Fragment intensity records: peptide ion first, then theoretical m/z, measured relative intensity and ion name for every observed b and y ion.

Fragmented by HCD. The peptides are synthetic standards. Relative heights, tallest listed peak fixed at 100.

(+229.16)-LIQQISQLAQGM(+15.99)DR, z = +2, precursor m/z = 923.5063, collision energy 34
175.119 54 y1+
290.146 10 y2+
343.254 100 b1+
456.338 63 b2+
494.203 6 y4+
584.397 36 b3+
622.261 3 y5+
693.298 6 y6+
712.456 35 b4+
806.383 3 y7+
825.540 26 b5+
912.572 8 b6+
934.441 2 y8+
1021.473 7 y9+
1040.630 11 b7+
1134.557 4 y10+
1153.714 9 b8+
1224.751 7 b9+
1262.616 3 y11+
1352.810 3 b10+
1390.674 3 y12+
1503.758 2 y13+

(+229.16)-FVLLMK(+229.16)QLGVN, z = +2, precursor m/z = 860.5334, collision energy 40
133.061 5 y1+
232.129 2 y2+
377.239 100 b1+
476.307 82 b2+
589.391 86 b3+
595.890 40 b6++
659.920 55 b7++
702.475 79 b4+
716.462 20 b8++
744.972 34 b9++
794.507 6 b10++
833.516 25 b5+
887.551 10 y6+
1018.592 6 y7+
1131.676 5 y8+
1190.774 2 b6+
1244.760 4 y9+
1343.828 2 y10+

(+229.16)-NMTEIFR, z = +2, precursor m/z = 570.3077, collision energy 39
175.119 61 y1+
322.187 7 y2+
344.213 20 b1+
435.271 27 y3+
475.254 16 b2+
564.314 6 y4+
576.301 19 b3+
665.362 8 y5+
705.344 100 b4+
796.402 13 y6+
818.428 31 b5+
965.496 10 b6+

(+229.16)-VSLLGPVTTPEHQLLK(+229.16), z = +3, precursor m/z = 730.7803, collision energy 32
329.239 17 b1+
376.276 43 y1+
416.271 7 b2+
434.284 60 y5++
489.360 59 y2+
529.355 19 b3+
547.332 100 y7++
597.856 21 y8++
602.444 70 y3+
642.439 44 b4+
648.380 15 y9++
699.460 60 b5+
730.919 46 b12++
746.440 11 y11++
774.951 17 y12++
794.948 64 b13++
796.513 1 b6+
831.493 8 y13++
851.490 34 b14++
867.561 27 y5+
888.035 3 y14++
895.581 33 b7+
908.033 10 b15++
931.551 11 y15++
996.629 31 b8+
1093.657 66 y7+
1097.677 42 b9+
1194.704 7 y8+
1295.752 8 y9+
1323.772 23 b11+
1460.831 2 b12+
1548.895 1 y12+

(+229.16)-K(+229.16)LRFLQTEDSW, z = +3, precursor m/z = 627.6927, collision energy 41
205.097 58 y1+
292.129 24 y2+
294.218 4 b1++
350.760 2 b2++
428.810 11 b3++
502.344 7 b4++
558.887 22 b5++
587.428 7 b1+
622.916 31 b6++
673.440 13 b7++
737.961 27 b8++
795.474 100 b9++
838.990 5 b10++

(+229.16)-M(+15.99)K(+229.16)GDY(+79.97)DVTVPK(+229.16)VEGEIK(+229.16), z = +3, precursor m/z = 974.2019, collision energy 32
376.276 23 y1+
377.206 2 b1+
489.360 7 y2+
632.788 3 b6++
675.424 11 y4+
679.426 100 y8++
682.322 3 b7++
728.961 15 y9++
732.846 6 b8++
734.464 2 b2+
779.484 8 y10++
782.380 5 b9++
804.466 8 y5+
829.019 23 y11++
903.535 6 y6+
906.512 5 b4+
1008.047 5 y13++
1009.535 3 b11++
1059.070 3 b12++
1094.071 3 y15++
1123.591 2 b13++
1260.793 2 y7+
1264.568 3 b6+
1272.700 2 y16++
1273.165 2 b16++
1357.846 15 y8+
1363.637 2 b7+
1563.753 4 b9+

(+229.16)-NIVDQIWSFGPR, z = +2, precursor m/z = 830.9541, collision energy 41
175.119 20 y1+
272.172 11 y2+
329.193 14 y3+
344.213 100 b1+
457.297 46 b2+
476.262 11 y4+
556.366 24 b3+
563.294 10 y5+
671.393 61 b4+
749.373 12 y6+
799.451 68 b5+
862.457 8 y7+
912.535 23 b6+
990.516 62 y8+
1098.615 4 b7+
1105.542 17 y9+
1185.646 5 b8+
1204.611 16 y10+
1317.695 10 y11+

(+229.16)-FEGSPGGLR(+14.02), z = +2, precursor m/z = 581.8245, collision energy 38
189.135 100 y1+
257.161 3 y5++
302.219 3 y2+
359.240 3 y3+
377.239 37 b1+
416.262 3 y4+
506.281 39 b2+
513.314 28 y5+
563.303 20 b3+
600.346 8 y6+
650.335 82 b4+
657.368 67 y7+
786.410 51 y8+
804.409 19 b6+
861.430 90 b7+
974.514 42 b8+

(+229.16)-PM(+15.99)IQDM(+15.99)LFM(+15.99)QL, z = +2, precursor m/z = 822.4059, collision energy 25
260.160 39 y2+
407.196 68 y3+
554.264 16 y4+
587.342 12 b3+
715.401 18 b4+
830.428 23 b5+
977.463 41 b6+
1090.547 81 b7+
1237.616 100 b8+
1384.651 36 b9+